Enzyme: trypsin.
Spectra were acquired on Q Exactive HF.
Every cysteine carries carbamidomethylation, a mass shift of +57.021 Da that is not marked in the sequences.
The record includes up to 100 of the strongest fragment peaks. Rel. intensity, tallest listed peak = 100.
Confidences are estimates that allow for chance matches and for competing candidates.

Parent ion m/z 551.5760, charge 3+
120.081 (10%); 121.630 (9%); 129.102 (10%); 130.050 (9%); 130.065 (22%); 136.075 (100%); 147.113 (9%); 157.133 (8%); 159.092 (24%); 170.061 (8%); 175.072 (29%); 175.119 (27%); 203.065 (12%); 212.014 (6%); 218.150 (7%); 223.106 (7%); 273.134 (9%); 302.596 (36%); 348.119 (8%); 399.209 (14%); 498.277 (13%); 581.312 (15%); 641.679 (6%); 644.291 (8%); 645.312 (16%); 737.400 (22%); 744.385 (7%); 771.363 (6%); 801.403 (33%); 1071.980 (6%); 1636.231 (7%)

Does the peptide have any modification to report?
Yes. Reportable: oxidation on M10.

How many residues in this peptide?
Its length is 14 residues.

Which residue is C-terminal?
R = arginine.

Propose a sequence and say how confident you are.
DSYADNWGVM[Oxidation]VSHR
Reliability: 99%

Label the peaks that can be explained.
136.075 [Imm-Y] | 159.092 [Imm-W] | 175.072 [a2+] | 175.119 [y1+] | 203.065 [b2+] | 348.119 [b3-H2O+] | 399.209 [y3+] | 498.277 [y4+] | 581.312 [y5-CH4SO+] | 644.291 [y11++] | 645.312 [y5+] | 737.400 [y7-CH4SO+] | 744.385 [y6+] | 801.403 [y7+]

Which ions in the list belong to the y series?
y1, y3, y4, y5, y6, y7 and y11.

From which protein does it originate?
Enolase (ASPBRDRAFT_129036, A0A1L9UGE4), residues 363 to 376.

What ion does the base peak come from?
The peak at m/z 136.075 is Imm-Y: the immonium ion of tyrosine.